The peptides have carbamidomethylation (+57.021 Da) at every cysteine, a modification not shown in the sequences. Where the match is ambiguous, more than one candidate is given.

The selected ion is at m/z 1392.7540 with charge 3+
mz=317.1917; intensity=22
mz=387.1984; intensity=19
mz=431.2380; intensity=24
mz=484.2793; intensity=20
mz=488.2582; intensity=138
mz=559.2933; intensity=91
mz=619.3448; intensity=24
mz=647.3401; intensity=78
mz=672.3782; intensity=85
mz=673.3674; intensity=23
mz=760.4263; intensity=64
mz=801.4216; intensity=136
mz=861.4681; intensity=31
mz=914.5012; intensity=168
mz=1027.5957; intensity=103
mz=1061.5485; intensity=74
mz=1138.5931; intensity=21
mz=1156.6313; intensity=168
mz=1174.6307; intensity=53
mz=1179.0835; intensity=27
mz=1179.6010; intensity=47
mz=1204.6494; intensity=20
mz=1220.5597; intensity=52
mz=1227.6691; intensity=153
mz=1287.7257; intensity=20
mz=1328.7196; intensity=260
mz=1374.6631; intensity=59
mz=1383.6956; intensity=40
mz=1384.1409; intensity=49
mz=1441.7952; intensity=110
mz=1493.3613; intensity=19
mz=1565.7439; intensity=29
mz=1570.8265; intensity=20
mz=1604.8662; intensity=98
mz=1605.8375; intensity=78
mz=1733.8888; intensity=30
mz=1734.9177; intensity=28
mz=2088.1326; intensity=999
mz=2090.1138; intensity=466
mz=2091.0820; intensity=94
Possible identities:
* [Acetyl]-LLRKGNYAERVGAGAPVYMAAVLEYLTAEILELAGNAAR (probable)
Modifications: acetylation on the N-terminus
Monoisotopic mass: 4175.2201 Da
Mass error: +4.8 ppm
Backbone bonds with an ion: 15 of 38
Precursor neutral mass: 4175.240 Da
Explained peaks:
mz=317.1917; intensity=22; ann=y3+
mz=387.1984; intensity=19; ann=?
mz=431.2380; intensity=24; ann=y4+
mz=484.2793; intensity=20; ann=?
mz=488.2582; intensity=138; ann=y5+
mz=559.2933; intensity=91; ann=y6+
mz=619.3448; intensity=24; ann=?
mz=647.3401; intensity=78; ann=?
mz=672.3782; intensity=85; ann=y7+
mz=673.3674; intensity=23; ann=?
mz=760.4263; intensity=64; ann=?
mz=801.4216; intensity=136; ann=y8+
mz=861.4681; intensity=31; ann=?
mz=914.5012; intensity=168; ann=y9+
mz=1027.5957; intensity=103; ann=y10+
mz=1061.5485; intensity=74; ann=?
mz=1138.5931; intensity=21; ann=?
mz=1156.6313; intensity=168; ann=y11+
mz=1174.6307; intensity=53; ann=?
mz=1179.0835; intensity=27; ann=?
mz=1179.6010; intensity=47; ann=?
mz=1204.6494; intensity=20; ann=?
mz=1220.5597; intensity=52; ann=?
mz=1227.6691; intensity=153; ann=y12+
mz=1287.7257; intensity=20; ann=?
mz=1328.7196; intensity=260; ann=y13+
mz=1374.6631; intensity=59; ann=?
mz=1383.6956; intensity=40; ann=?
mz=1384.1409; intensity=49; ann=?
mz=1441.7952; intensity=110; ann=y14+
mz=1493.3613; intensity=19; ann=?
mz=1565.7439; intensity=29; ann=?
mz=1570.8265; intensity=20; ann=?
mz=1604.8662; intensity=98; ann=y15+
mz=1605.8375; intensity=78; ann=?
mz=1733.8888; intensity=30; ann=y16+
mz=1734.9177; intensity=28; ann=?
mz=2088.1326; intensity=999; ann=y20+
mz=2090.1138; intensity=466; ann=?
mz=2091.0820; intensity=94; ann=?

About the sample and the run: Sample from Homo sapiens. Recorded for this sample: material: lung tissue; clinical group: lung adenocarcinoma tumor; method: nanoLC-MS/MS, Q Exactive Plus, data-dependent, label-free. The proteins had been digested by trypsin. MS2 fragmentation method: HCD.